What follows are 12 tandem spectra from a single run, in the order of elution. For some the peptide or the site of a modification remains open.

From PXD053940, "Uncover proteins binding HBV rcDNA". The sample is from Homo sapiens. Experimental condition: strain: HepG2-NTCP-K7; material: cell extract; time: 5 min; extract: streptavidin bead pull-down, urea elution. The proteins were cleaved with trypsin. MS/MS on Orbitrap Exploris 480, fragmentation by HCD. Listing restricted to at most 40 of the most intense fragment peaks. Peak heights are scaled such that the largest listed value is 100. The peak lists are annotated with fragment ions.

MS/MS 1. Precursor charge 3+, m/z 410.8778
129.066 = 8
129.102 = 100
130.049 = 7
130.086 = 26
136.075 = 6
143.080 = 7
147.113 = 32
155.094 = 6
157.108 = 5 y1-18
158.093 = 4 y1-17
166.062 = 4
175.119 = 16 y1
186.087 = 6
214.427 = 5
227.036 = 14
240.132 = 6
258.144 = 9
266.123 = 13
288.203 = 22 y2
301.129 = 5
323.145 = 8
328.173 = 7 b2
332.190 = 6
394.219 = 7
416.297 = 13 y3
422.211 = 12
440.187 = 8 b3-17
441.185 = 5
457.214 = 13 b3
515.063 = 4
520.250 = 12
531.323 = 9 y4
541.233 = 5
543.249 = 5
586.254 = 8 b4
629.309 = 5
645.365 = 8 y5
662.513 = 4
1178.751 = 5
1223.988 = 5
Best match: [+43.0058]-RQEENDKLR, 85%
Modified residues: carbamylation on the N-terminus; Monoisotopic mass: 1229.6113 Da; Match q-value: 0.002; Observed mass: 1229.612 Da

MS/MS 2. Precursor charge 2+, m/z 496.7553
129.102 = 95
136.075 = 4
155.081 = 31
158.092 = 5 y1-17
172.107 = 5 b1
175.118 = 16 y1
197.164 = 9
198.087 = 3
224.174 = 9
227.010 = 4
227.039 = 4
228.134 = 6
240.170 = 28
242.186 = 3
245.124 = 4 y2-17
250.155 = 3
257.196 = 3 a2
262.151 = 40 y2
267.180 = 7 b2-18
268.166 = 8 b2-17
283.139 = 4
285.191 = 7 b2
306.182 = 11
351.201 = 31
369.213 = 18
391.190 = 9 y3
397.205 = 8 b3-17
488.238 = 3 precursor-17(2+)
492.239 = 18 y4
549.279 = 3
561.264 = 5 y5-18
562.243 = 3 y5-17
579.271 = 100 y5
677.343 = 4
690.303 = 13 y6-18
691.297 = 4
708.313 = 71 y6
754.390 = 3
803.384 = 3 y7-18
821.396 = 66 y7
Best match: [+43.0058]-KLESTESR, 90%
Modified residues: carbamylation on the N-terminus; Monoisotopic mass: 991.4934 Da; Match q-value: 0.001; Observed mass: 991.496 Da

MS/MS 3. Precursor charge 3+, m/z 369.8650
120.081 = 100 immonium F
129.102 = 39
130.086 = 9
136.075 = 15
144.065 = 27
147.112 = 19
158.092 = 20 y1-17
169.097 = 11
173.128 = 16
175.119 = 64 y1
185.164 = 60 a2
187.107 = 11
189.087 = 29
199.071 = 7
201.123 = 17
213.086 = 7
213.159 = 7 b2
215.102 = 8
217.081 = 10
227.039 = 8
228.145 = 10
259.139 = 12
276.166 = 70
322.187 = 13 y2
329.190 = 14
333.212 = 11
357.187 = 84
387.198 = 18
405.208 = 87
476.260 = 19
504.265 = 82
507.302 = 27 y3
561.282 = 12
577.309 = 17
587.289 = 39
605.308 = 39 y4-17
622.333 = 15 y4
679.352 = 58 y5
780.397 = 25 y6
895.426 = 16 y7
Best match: LVDTGDK[+57.0215]FR, 75%
Observed mass: 1106.573 Da

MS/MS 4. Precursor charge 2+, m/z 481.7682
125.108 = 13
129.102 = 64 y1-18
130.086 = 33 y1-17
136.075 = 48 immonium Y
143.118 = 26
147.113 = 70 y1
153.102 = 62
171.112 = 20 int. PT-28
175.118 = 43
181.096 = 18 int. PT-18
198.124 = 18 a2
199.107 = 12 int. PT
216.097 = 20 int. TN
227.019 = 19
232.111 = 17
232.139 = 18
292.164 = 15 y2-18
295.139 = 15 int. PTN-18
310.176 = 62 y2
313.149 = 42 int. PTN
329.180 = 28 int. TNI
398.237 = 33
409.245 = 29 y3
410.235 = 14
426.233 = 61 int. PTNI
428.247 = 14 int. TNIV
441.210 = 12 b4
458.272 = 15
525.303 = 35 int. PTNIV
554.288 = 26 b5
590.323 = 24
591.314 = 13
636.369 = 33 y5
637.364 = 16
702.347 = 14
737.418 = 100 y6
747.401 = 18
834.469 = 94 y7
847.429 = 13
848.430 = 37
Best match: [+57.0215]-APTNIVYK, 90%
Modified residues: carbamidomethylation on the N-terminus; Monoisotopic mass: 961.5233 Da; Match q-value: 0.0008; Observed mass: 961.522 Da

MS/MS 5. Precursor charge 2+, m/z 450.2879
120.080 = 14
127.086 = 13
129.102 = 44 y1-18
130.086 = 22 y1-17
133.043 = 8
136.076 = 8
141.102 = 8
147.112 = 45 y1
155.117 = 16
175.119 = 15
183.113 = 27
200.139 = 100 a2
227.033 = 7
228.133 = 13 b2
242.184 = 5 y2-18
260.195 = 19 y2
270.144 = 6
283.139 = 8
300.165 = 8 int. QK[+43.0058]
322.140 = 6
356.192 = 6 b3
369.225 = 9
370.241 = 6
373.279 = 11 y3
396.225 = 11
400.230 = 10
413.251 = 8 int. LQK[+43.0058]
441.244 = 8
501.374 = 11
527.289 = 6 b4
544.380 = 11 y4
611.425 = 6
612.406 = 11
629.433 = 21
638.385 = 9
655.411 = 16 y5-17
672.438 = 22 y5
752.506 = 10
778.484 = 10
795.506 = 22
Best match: NLQK[+43.0058]IIK, 75% / [+43.0058]-NLQKIIK, 15%
Observed mass: 898.561 Da

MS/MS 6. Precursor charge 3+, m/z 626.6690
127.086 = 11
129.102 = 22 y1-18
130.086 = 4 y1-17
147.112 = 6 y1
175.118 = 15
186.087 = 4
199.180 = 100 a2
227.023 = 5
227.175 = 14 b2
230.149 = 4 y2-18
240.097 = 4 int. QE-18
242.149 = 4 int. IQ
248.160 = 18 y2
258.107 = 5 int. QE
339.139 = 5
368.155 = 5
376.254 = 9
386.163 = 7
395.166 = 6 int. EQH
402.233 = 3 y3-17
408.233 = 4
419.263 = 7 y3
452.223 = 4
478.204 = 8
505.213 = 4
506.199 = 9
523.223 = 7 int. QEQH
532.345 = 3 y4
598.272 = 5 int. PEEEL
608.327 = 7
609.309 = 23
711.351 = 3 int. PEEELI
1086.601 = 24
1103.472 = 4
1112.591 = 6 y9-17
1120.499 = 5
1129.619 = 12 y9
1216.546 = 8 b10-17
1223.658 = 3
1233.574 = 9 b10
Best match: LIQEQHPEEELIK[+43.0058]TK, 90%
Modified residues: carbamylation on K13; Monoisotopic mass: 1876.9894 Da; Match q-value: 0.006; Observed mass: 1876.985 Da

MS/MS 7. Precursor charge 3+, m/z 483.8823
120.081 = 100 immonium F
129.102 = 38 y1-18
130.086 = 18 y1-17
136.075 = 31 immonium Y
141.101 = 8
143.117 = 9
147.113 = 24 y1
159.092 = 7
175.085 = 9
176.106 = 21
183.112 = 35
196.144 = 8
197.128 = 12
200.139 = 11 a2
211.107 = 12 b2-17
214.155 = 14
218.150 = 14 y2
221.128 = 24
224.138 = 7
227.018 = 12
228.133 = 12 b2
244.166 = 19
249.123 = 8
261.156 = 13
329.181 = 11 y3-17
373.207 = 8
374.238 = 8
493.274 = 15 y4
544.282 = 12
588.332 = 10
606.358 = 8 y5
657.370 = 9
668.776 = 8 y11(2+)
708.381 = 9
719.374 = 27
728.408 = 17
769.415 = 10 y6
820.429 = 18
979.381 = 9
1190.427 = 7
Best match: LNDGNEYLFQAK plus a calcium ion in place of two protons (+37.947 Da), site not determined, 90%
Observed mass: 1448.625 Da

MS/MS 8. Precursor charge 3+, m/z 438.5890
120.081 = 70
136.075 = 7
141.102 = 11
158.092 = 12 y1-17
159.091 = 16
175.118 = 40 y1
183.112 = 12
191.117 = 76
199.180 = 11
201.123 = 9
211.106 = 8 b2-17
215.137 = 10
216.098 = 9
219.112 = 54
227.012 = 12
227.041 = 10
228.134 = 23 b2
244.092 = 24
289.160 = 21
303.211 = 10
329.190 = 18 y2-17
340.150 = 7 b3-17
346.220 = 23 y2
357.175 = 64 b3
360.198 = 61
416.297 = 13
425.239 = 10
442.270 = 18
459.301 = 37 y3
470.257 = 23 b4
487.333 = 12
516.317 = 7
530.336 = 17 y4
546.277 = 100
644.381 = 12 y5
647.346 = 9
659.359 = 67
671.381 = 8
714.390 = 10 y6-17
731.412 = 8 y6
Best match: INEILSNALK[+43.0058]R, 90%
Modified residues: carbamylation on K10; Monoisotopic mass: 1312.7463 Da; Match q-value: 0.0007; Observed mass: 1312.745 Da

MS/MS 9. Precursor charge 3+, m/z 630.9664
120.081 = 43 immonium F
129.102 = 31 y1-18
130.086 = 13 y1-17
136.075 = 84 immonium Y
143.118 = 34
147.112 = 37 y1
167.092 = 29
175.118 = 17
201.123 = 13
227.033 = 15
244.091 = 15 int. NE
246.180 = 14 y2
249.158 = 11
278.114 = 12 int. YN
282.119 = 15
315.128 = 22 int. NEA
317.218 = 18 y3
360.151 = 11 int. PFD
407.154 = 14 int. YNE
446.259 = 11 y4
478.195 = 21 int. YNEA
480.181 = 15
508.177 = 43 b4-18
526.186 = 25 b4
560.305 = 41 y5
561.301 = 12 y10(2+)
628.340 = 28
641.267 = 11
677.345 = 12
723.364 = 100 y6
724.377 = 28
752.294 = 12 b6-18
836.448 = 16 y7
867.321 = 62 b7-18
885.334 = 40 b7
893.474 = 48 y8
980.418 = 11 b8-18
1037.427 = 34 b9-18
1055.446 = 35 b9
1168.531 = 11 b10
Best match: [+57.0215]-EDSHPFDLGLYNEAVK, 45% / EDSH[+57.0215]PFDLGLYNEAVK, 20%
Observed mass: 1889.877 Da

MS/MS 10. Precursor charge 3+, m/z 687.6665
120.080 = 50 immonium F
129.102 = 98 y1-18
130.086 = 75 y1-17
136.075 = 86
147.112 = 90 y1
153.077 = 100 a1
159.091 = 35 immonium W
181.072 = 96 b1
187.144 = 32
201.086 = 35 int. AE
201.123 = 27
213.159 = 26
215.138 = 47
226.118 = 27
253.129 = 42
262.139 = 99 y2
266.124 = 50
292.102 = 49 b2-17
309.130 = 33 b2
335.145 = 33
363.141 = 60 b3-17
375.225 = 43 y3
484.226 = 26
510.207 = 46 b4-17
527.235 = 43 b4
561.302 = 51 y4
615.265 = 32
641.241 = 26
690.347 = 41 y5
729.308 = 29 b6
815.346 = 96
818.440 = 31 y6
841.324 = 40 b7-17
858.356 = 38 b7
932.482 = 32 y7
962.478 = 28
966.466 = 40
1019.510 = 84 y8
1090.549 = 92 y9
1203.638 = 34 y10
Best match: [+43.0058]-HQAFMAELASNKEWLDK, 85%
Modified residues: carbamylation on the N-terminus; Monoisotopic mass: 2059.9786 Da; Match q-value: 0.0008; Observed mass: 2059.978 Da

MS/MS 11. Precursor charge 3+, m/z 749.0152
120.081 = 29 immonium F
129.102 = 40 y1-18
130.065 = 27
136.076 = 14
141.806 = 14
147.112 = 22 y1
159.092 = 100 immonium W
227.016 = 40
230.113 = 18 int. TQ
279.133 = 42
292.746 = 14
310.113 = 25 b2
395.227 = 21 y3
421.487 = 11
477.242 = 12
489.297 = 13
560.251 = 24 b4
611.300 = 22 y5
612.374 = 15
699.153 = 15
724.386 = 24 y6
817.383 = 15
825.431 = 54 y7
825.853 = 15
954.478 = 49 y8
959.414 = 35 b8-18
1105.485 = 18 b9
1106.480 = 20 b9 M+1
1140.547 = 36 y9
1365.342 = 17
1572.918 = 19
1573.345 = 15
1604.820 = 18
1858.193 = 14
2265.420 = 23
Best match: [+43.0058]-EHIHMNATQWETLTDFTK, 80%
Observed mass: 2244.024 Da

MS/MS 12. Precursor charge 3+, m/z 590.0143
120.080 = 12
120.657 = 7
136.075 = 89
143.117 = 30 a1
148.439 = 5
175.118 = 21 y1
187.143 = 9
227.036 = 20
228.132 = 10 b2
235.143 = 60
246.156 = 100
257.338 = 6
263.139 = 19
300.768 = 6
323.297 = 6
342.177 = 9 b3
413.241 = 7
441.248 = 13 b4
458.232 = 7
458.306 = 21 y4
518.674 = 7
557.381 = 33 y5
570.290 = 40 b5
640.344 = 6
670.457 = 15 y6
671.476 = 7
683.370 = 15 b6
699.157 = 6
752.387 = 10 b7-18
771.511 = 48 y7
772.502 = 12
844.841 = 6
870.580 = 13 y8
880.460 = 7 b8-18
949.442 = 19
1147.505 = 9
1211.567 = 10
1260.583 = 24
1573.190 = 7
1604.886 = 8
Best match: [+57.0215]-IGNVEISQVTIVGIIR, 75%
Observed mass: 1767.021 Da